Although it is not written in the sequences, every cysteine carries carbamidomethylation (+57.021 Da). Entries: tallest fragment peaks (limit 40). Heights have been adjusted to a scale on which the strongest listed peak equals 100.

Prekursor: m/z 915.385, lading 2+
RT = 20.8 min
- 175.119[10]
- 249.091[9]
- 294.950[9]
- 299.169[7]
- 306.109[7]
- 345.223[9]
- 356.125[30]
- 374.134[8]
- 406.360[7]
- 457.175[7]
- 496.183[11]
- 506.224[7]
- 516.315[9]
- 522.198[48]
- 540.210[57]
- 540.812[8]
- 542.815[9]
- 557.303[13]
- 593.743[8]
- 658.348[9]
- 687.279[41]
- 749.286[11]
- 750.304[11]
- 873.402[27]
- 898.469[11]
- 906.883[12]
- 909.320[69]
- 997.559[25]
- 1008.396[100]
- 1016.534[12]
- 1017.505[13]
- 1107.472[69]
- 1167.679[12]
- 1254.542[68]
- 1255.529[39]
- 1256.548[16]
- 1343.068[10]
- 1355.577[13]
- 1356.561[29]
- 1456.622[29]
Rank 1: EPM(ox)TTFVVCNECGNR, confident
Molecular formula: C73H116N22O27S3
Matched intensity: 50%
Bonds covered: 9 of 14
Precursor neutral mass: 1828.755 Da
Order not fixed by the main ion series: E1-M3, N10-E11, C12-N14
Identified fragments: 1008.396 is y8 | 1107.472 is y9 | 909.320 is y7 | 1254.542 is y10 | 356.125 is b3-H2O | 1456.622 is y12 | 1355.577 is y11 | 906.883 is p-NH3²⁺ | 749.286 is y6 | 496.183 is y8-NH3²⁺ | 175.119 is y1 | 249.091 is M(ox)T internal | 374.134 is b3 | 506.224 is y4 | 457.175 is b4-H2O

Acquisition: In terms of species, the sample is from Homo sapiens. The sample: run type: fraction series; strain: Jurkat; material: cell lysate; extract: ubiquitinated peptides (COFRADIC enrichment); method: Q Exactive. Dissociation method: HCD.